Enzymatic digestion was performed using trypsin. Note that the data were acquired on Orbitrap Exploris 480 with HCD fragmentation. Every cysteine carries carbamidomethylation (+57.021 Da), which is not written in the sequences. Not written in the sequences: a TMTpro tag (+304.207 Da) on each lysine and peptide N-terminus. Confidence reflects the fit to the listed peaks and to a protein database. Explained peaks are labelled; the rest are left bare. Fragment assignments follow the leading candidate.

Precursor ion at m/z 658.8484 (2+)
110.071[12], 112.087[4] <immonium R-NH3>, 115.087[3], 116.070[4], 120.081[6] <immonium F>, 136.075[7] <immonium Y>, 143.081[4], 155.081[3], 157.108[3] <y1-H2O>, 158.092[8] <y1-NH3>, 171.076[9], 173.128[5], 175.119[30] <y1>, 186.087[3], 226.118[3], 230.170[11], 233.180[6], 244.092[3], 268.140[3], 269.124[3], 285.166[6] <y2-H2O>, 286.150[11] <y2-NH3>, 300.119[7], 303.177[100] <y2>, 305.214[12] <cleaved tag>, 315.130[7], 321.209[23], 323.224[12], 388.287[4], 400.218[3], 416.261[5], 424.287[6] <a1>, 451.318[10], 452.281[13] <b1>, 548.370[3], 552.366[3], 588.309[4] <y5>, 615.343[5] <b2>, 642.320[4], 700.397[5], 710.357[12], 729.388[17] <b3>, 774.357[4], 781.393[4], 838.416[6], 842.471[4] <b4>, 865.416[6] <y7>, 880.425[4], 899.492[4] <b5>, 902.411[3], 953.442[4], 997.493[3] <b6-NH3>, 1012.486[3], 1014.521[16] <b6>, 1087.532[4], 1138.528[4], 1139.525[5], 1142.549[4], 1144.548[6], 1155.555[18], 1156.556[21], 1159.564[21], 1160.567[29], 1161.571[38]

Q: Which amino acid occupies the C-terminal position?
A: Arginine [R].

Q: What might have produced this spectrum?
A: FYNIGDQR
ID confidence: almost certain, 99%
Close rivals: nothing close

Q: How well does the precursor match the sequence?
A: m/z (calc) = 658.8495; error = -1.7 ppm.